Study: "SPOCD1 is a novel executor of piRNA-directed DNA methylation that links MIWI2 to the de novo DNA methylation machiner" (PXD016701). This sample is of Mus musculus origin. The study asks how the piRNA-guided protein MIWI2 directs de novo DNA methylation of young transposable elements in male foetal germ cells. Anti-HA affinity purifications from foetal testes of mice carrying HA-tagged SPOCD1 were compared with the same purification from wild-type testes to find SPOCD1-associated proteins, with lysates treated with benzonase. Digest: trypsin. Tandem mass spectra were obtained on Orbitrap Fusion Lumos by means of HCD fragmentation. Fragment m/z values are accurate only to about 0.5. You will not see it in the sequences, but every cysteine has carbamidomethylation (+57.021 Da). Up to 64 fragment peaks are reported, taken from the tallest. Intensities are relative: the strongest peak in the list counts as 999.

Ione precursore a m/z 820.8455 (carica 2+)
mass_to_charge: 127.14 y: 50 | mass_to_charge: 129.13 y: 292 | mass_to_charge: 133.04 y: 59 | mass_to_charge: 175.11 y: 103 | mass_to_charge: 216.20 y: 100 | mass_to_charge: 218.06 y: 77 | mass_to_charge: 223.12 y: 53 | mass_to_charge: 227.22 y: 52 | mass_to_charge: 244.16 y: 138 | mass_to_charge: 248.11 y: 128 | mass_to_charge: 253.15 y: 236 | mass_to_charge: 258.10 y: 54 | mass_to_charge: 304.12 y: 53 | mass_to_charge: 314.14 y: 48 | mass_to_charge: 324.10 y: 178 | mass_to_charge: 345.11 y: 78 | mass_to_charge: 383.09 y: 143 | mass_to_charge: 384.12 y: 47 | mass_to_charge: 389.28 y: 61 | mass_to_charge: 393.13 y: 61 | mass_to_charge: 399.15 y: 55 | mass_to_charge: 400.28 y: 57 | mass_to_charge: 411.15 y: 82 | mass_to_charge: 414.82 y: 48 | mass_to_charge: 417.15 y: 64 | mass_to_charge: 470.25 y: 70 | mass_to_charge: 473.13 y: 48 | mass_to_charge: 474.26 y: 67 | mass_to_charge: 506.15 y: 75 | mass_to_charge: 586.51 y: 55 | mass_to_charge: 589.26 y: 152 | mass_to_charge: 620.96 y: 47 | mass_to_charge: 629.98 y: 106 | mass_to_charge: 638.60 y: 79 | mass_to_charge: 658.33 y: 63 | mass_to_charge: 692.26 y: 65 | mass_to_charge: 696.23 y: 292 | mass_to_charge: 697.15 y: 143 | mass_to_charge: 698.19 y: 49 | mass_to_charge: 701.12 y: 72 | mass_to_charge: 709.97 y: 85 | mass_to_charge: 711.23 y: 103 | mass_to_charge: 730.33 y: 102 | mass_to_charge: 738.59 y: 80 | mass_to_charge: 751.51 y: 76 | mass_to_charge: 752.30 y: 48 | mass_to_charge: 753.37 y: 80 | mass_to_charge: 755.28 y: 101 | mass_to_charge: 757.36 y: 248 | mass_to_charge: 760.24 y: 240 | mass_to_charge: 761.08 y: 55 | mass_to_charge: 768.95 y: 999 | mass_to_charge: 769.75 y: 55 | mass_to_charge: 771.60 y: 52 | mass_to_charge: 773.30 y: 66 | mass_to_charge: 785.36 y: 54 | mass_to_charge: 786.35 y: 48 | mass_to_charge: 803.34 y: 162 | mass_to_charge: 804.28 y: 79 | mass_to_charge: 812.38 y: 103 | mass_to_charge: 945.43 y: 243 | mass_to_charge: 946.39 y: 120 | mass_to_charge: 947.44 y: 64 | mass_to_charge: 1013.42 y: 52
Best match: SKGQEKDGDPESCGF
Assignment confidence: very high
Modified residues: only the fixed ones
Precursor mass error: -1.2 ppm
Explained intensity: 24%
Bonds covered: 8 of 14
Protein: Dimethyladenosine transferase 1, mitochondrial (Tfb1m, Q8JZM0)
Residues: 331-345
Measured neutral mass: 1639.676 Da
Ion assignments: b2 at 216.20 | y2 at 223.12 | y3 at 383.09 | y4 at 470.25 | b12++ at 629.98 | b6 at 658.33 | y6 at 696.23 | y6 13C at 697.15 | b13++ at 709.97 | b14++ at 738.59 | b7-H2O at 755.28 | b7 at 773.30 | b9 at 945.43 | b9 13C at 946.39